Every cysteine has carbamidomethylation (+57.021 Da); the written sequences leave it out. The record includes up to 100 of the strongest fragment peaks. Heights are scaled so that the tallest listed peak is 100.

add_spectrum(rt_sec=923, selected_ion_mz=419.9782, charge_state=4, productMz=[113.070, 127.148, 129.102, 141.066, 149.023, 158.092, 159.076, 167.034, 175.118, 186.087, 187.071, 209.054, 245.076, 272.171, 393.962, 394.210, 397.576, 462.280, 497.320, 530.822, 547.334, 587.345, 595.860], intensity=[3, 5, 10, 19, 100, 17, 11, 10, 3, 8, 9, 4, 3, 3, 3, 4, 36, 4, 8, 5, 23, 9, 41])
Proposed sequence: NAGEDPGLARQAPKPR
Posterior probability: 90%
Other contenders: none close
Formula: C70H117N25O23 | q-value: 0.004 | Peptide ends: one end was not made by the enzyme
Fragment matches: 158.092 (a2) | 159.076 (internal GE-CO) | 175.118 (y1) | 186.087 (b2) | 187.071 (internal GE) | 245.076 (internal ED) | 272.171 (y2) | 397.576 (y11+++) | 462.280 (y8++) | 497.320 (y4) | 547.334 (y10++) | 587.345 (y11-NH3++) | 595.860 (y11++)

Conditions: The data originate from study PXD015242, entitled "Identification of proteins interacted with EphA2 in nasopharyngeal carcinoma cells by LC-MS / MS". Sampled organism(s): Homo sapiens. Conditions of this sample: strain: 5-8F nasopharyngeal carcinoma cell line; material: cell lysate; health: nasopharyngeal carcinoma; extract: anti-EphA2 co-immunoprecipitate, SDS-PAGE in-gel tryptic digest. For digestion, trypsin was used. Acquired on Q Exactive with HCD.